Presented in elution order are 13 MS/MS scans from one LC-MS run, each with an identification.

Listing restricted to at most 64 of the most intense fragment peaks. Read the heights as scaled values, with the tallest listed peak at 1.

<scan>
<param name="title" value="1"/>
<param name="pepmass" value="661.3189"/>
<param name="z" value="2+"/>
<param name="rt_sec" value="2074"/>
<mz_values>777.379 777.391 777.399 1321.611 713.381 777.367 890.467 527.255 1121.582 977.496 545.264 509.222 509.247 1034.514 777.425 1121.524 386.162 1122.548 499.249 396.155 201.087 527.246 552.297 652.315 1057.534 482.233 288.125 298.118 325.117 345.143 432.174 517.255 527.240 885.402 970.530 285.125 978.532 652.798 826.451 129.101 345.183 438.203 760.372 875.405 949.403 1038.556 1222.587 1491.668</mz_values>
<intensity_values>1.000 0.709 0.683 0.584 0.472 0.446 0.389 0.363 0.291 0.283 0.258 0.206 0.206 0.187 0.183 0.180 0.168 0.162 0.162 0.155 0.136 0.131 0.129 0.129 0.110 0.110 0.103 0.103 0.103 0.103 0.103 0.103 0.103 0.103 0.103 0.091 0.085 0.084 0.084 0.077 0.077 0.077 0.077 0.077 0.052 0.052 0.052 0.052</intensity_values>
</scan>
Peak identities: 777.379 -> y7; 890.467 -> y8; 977.496 -> y9; 1034.514 -> y10; 201.087 -> b2; 288.125 -> b3; 345.143 -> b4; 432.174 -> b5; 545.264 -> b6; 713.381 -> y7-CH4SO; 509.247 -> y10-NH3(2+); 527.246 -> b6-H2O; 652.315 -> parent-H2O(2+); 652.798 -> parent-NH3(2+)
Shortlist: {"AESGSIPSEM(+15.99)VAK": 0.90}
Precursor error: +0.1 ppm
Share of listed intensity explained: 37%
Bonds covered: 5 of 12
Taxon: Fasciola hepatica

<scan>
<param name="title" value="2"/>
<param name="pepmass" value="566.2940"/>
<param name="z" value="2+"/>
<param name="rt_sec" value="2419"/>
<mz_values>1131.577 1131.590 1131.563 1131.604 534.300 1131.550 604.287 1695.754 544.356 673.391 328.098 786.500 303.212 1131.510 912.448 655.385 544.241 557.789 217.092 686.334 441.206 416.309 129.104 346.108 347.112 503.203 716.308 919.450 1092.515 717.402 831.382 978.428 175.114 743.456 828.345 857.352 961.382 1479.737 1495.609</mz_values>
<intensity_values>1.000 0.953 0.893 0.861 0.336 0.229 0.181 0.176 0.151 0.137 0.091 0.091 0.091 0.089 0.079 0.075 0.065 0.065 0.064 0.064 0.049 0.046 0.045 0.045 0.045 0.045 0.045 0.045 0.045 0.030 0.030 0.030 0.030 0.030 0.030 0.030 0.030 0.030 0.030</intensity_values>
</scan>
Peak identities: 303.212 -> y2; 544.356 -> y4; 673.391 -> y5; 346.108 -> b3; 655.385 -> y5-H2O; 328.098 -> b3-H2O; 534.300 -> parent-CH4SO(2+); 557.789 -> parent-NH3(2+); 1131.577 -> parent
Shortlist: {"(-17.03)-QSM(+15.99)LEQIKR": 0.90}
Precursor error: -1.7 ppm
Share of listed intensity explained: 31%
Bonds covered: 4 of 8
Taxon: Fasciola hepatica

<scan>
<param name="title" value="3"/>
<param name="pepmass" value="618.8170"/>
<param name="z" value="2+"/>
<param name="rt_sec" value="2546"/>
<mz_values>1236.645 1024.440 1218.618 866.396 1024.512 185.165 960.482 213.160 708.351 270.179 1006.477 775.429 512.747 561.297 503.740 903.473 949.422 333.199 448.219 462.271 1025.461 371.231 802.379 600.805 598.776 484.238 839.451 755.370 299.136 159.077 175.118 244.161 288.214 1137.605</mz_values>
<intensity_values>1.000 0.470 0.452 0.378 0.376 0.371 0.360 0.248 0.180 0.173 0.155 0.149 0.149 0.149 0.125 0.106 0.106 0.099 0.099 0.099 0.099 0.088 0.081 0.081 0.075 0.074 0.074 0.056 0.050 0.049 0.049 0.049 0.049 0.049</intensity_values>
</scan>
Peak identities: 175.118 -> y1; 448.219 -> y4; 561.297 -> y5; 866.396 -> y8; 484.238 -> y9(2+); 512.747 -> y10(2+); 213.160 -> b2; 270.179 -> b3; 371.231 -> b4; 949.422 -> y9-H2O; 960.482 -> y10-CH4SO; 1006.477 -> y10-H2O; 503.740 -> y10-H2O(2+); 185.165 -> a2
Shortlist: {"VLGTGTM(+15.99)LDSAR": 0.99}
Precursor error: +1.2 ppm
Share of listed intensity explained: 41%
Bonds covered: 6 of 11

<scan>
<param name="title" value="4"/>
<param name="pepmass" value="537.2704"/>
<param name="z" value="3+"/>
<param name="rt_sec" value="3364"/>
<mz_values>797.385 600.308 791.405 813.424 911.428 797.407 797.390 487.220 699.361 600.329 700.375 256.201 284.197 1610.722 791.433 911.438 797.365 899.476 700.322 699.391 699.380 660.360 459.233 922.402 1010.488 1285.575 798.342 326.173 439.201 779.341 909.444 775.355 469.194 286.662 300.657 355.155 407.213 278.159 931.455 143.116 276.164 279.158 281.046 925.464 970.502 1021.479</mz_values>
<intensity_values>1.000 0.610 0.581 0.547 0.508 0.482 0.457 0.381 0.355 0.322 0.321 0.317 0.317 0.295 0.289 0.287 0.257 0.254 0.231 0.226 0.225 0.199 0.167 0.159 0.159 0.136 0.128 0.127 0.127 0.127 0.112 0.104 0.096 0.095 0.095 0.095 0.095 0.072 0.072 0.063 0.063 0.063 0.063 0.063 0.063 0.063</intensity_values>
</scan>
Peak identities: 700.322 -> y5; 797.385 -> y6; 911.428 -> y7; 1010.488 -> y8; 487.220 -> b4; 600.308 -> b5; 300.657 -> b5(2+); 699.380 -> b6; 813.424 -> b7; 407.213 -> b7(2+)
Shortlist: {"SRNEIVNPYFNEK": 0.90}
Precursor error: -0.2 ppm
Share of listed intensity explained: 35%
Bonds covered: 5 of 12
Taxon: Fasciola hepatica

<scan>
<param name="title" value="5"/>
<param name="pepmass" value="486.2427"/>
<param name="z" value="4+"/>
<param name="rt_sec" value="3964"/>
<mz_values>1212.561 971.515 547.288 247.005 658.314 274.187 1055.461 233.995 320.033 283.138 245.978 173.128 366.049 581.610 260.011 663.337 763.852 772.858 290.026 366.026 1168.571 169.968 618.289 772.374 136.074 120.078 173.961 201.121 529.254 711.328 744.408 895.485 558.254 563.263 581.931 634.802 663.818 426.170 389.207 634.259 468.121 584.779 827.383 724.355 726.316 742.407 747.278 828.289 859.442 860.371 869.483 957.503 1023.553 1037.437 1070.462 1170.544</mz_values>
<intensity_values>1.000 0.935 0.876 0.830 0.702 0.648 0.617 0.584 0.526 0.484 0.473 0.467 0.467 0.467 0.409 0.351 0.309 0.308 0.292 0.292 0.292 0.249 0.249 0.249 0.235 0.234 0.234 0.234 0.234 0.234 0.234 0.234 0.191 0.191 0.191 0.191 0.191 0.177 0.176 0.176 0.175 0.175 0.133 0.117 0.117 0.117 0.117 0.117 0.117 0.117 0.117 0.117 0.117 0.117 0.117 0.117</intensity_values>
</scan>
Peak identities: 274.187 -> y2; 389.207 -> y3; 547.288 -> y5; 426.170 -> b3; 828.289 -> b7; 1055.461 -> b9; 1168.571 -> b10; 584.779 -> b10(2+); 658.314 -> y6-NH3; 869.483 -> y8-H2O; 120.078 -> Imm-F; 136.074 -> Imm-Y
Shortlist: {"FYDTDEGKVLVQGTDVR": 0.90}
Precursor error: -3.2 ppm
Share of listed intensity explained: 25%
Bonds covered: 7 of 16
Taxon: Fasciola hepatica

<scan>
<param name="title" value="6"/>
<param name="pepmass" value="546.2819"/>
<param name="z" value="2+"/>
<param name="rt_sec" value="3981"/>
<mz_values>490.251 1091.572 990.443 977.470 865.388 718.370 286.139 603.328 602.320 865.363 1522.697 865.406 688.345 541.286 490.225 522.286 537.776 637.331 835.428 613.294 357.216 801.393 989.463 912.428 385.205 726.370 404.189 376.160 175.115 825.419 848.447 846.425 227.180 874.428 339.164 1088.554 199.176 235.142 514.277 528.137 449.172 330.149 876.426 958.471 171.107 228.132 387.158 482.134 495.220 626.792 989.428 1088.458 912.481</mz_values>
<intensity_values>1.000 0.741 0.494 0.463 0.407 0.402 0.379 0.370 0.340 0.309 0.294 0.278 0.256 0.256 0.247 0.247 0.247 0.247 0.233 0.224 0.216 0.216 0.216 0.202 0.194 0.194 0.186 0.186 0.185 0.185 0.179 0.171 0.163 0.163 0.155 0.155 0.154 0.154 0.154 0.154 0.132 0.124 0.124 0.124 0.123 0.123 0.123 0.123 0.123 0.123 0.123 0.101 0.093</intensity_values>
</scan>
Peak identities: 490.251 -> y4; 603.328 -> y5; 865.388 -> y7; 602.320 -> b5; 376.160 -> y3-NH3; 801.393 -> y7-CH4SO; 537.776 -> parent-NH3(2+)
Shortlist: {"LLM(+15.99)DIPMSR": 0.90}
Precursor error: -2.1 ppm
Share of listed intensity explained: 22%
Bonds covered: 3 of 8
Taxon: Fasciola hepatica

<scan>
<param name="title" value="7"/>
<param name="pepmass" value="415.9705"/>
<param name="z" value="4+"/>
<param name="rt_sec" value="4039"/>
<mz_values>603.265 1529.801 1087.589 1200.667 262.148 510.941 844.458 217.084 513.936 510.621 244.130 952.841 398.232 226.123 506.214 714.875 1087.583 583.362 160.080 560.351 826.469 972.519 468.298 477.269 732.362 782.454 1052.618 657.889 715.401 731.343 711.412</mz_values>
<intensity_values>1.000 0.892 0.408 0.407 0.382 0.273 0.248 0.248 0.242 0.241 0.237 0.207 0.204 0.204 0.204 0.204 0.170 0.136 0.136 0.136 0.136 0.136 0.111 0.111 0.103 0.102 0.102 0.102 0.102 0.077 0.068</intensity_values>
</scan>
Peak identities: 262.148 -> y2; 506.214 -> y4; 603.265 -> y5; 844.458 -> y7; 972.519 -> y8; 1087.583 -> y9; 1200.667 -> y10; 714.875 -> y12(2+); 1529.801 -> y13
Shortlist: {"MTDIIDKLKPEDSR": 0.99}
Precursor error: +1.6 ppm
Share of listed intensity explained: 50%
Bonds covered: 9 of 13
Taxon: Fasciola hepatica

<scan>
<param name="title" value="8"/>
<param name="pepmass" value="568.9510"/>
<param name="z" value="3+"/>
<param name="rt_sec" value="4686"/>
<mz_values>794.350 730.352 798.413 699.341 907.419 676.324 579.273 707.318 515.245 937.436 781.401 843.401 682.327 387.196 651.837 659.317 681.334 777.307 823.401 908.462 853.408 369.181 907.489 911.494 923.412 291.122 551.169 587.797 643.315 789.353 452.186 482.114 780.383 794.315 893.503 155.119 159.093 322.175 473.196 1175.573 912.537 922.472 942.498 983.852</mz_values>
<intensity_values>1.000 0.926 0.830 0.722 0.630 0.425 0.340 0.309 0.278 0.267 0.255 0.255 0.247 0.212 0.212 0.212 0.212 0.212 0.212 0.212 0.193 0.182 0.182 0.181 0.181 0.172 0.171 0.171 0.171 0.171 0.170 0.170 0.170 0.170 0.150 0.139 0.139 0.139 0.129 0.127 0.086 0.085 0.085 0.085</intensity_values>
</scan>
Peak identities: 707.318 -> y5; 794.350 -> y6; 907.419 -> y7; 587.797 -> y10(2+); 699.341 -> b7; 798.413 -> b8; 911.494 -> b9; 387.196 -> y3-CH4SO; 643.315 -> y5-CH4SO; 777.307 -> y6-NH3; 942.498 -> y8-CH4SO; 681.334 -> b7-H2O; 893.503 -> b9-H2O; 473.196 -> int(SQQE); 159.093 -> Imm-W
Shortlist: {"LGSWSPAVISQQEM(+15.99)R": 0.90}
Precursor error: +0.6 ppm
Share of listed intensity explained: 44%
Bonds covered: 5 of 14
Taxon: Fasciola hepatica

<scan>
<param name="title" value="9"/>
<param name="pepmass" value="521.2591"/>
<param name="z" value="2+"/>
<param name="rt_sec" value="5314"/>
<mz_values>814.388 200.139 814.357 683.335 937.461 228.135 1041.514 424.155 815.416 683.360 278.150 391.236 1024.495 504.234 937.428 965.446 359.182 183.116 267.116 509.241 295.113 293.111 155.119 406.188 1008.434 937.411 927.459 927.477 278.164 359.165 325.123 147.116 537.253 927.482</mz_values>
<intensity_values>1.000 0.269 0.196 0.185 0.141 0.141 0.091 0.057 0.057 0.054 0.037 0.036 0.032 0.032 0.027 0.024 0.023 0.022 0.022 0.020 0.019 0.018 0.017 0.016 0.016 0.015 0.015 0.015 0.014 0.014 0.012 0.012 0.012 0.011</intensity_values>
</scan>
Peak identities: 147.116 -> y1; 278.150 -> y2; 391.236 -> y3; 683.335 -> y5; 814.388 -> y6; 927.477 -> y7; 228.135 -> b2; 359.182 -> b3; 504.234 -> b4-H2O; 200.139 -> a2; 1041.514 -> parent; 267.116 -> int(MY-CO); 295.113 -> int(MY); 424.155 -> int(MYE)
Shortlist: {"NIMYEIMK": 0.99}
Precursor error: +0.2 ppm
Share of listed intensity explained: 73%
Bonds covered: 6 of 7

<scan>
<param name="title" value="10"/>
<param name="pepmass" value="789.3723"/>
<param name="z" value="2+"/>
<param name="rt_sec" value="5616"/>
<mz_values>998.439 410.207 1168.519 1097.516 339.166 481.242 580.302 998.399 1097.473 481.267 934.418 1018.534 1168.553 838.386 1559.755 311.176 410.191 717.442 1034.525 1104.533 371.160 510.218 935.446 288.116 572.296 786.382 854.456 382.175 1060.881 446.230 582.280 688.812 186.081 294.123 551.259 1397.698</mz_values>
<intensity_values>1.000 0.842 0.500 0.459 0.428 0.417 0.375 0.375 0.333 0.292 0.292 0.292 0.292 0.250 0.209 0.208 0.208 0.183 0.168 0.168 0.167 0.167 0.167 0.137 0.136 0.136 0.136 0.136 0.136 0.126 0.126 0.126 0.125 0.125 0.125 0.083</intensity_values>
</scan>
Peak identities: 510.218 -> y4; 838.386 -> y7; 998.439 -> y8; 1097.516 -> y9; 1168.519 -> y10; 339.166 -> b3; 410.207 -> b4; 481.242 -> b5; 580.302 -> b6; 1104.533 -> y10-CH4SO; 311.176 -> a3
Shortlist: {"(-17.03)-QNLAAVC(+57.02)SQIESM(+15.99)K": 0.90}
Precursor error: +4.8 ppm
Share of listed intensity explained: 51%
Bonds covered: 6 of 13
Taxon: Fasciola hepatica

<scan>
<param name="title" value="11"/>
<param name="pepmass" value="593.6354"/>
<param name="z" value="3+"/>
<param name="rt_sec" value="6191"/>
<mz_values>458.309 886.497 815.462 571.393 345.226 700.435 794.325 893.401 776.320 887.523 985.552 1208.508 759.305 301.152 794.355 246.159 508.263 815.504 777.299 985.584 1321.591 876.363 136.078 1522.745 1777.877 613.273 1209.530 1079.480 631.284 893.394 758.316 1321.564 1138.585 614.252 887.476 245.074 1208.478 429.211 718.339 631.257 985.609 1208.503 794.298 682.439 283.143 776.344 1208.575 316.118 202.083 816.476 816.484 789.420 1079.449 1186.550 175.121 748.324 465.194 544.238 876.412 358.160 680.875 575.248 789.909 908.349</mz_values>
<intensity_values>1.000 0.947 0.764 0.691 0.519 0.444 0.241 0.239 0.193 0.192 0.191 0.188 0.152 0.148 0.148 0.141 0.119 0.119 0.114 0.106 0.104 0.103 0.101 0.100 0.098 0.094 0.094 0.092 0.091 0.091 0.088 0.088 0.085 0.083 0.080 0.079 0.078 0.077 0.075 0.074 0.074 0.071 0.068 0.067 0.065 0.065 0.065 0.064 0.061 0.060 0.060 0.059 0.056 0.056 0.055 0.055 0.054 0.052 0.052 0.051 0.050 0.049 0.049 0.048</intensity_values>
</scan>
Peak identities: 175.121 -> y1; 246.159 -> y2; 345.226 -> y3; 458.309 -> y4; 571.393 -> y5; 700.435 -> y6; 815.462 -> y7; 886.497 -> y8; 985.552 -> y9; 789.420 -> y15(2+); 202.083 -> b2; 301.152 -> b3; 429.211 -> b5; 544.238 -> b6; 631.257 -> b7; 794.325 -> b8; 893.401 -> b9; 1079.449 -> b11; 1208.508 -> b12; 1321.591 -> b13; 283.143 -> b3-H2O; 614.252 -> b7-NH3; 776.320 -> b8-H2O; 777.299 -> b8-NH3; 876.363 -> b9-NH3; 358.160 -> int(DEI); 136.078 -> Imm-Y
Shortlist: {"NSVGADSYVADEILVAR": 0.99}
Precursor error: -0.2 ppm
Share of listed intensity explained: 69%
Bonds covered: 14 of 16

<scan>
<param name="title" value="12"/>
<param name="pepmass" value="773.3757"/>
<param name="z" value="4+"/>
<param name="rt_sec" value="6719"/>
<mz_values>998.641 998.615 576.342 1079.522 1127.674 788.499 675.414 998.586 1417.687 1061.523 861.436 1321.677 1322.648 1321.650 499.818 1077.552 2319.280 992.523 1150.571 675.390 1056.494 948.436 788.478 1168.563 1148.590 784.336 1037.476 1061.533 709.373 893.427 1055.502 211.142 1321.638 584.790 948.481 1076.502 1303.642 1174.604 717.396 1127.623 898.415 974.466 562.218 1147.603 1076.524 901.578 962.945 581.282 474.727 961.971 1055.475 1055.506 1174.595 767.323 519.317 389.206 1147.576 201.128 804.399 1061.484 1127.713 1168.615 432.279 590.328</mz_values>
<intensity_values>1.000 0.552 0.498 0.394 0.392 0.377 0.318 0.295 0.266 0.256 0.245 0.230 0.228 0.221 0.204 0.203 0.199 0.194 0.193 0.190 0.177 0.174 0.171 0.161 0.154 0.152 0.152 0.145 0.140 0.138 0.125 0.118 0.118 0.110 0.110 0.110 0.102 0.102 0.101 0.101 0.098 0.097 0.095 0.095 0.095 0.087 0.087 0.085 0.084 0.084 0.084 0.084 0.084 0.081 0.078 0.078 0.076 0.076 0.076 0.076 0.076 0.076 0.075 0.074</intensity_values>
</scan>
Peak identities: 717.396 -> y7; 861.436 -> y9; 948.481 -> y10; 1076.524 -> y12; 1147.576 -> y13; 961.971 -> y20(2+); 784.336 -> b7; 1055.502 -> b10; 1168.563 -> b11; 584.790 -> b11(2+); 767.323 -> b7-NH3; 1037.476 -> b10-H2O; 1150.571 -> b11-H2O
Shortlist: {"QANAHDFISALPDGYETLAGASGSQLSGGQK": 0.90}
Precursor error: +1.5 ppm
Share of listed intensity explained: 15%
Bonds covered: 8 of 30
Taxon: Fasciola hepatica

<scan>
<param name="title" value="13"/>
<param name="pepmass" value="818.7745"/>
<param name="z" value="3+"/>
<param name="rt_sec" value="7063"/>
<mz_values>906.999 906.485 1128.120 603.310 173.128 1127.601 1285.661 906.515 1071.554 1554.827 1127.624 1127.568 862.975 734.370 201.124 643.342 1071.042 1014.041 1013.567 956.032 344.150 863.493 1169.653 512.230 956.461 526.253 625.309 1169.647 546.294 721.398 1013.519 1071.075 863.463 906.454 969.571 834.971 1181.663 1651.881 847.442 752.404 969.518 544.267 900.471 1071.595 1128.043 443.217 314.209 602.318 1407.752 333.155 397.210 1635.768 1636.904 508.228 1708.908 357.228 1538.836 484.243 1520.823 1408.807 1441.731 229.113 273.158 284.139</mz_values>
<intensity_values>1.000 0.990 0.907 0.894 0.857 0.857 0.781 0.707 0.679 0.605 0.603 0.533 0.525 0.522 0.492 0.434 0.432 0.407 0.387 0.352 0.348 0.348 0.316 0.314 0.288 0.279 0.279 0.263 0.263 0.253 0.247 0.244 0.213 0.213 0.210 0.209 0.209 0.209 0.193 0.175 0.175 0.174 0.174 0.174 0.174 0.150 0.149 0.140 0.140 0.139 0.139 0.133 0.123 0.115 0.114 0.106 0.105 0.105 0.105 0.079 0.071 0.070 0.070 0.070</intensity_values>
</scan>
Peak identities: 546.294 -> y6; 603.310 -> y7; 847.442 -> y9; 1285.661 -> y14; 1441.731 -> y15; 1554.827 -> y16; 862.975 -> y18(2+); 906.485 -> y19(2+); 956.032 -> y20(2+); 1071.042 -> y22(2+); 1127.601 -> y23(2+); 201.124 -> b2; 314.209 -> b3; 544.267 -> b5; 643.342 -> b6; 900.471 -> b9; 1013.567 -> b10; 1169.653 -> b11; 273.158 -> y3-H2O; 526.253 -> b5-H2O; 625.309 -> b6-H2O; 173.128 -> a2; 443.217 -> int(VLDD)
Shortlist: {"TVLDDVSGILRPGVNAIMGPTGSGK": 0.90}
Precursor error: +2.8 ppm
Share of listed intensity explained: 46%
Bonds covered: 11 of 24

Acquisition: The origin of the sample is Fasciola hepatica. The study characterises the protein cargo of extracellular vesicles released in vitro by adult Fasciola hepatica and isolated by a gravity flow dialysis method, comparing it with vesicles from differential centrifugation, and tests their immunomodulatory effects on murine dendritic cells. The deposited data are a shotgun proteomics identification of the gravity-flow vesicles. Sample details: material: extracellular vesicles from excretory-secretory products; time: adult stage, 5 h culture; extract: gravity flow dialysis isolation. Digest: trypsin.